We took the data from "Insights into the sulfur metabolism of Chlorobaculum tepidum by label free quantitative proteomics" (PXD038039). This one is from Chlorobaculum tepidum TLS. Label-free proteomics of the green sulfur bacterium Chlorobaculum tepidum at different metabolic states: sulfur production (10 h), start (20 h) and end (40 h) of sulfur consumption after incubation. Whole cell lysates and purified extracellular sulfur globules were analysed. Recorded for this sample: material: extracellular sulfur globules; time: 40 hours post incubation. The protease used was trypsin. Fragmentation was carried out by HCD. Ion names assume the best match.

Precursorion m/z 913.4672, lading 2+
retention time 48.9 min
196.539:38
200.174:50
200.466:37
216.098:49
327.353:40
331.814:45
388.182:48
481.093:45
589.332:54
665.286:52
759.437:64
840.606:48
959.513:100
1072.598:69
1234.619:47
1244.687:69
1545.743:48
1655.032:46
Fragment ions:
- 589.332: y5
- 759.437: y7 +GL
- 959.513: y9 +EA
- 1072.598: y10 +I
- 1244.687: y12 +TA
- 665.286: b7-H2O
- 216.098: NT internal
Assignment: (pyro)-QLGDANTAIEAGLVSVER, good
Modified residues: cyclisation to pyroglutamate on the N-terminus; Calculated monoisotopic mass: 1824.9218 Da; Mass error: -1.0 ppm; Intensity explained: 48%; Cleavages seen: 5 of 17; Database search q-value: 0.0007; Protein: ABC transporter, ATP-binding protein (CT0215, Q8KFV5); Order taken from the database: Q1-N6, T7-A8, E10-A11, G12-L13, V14-R18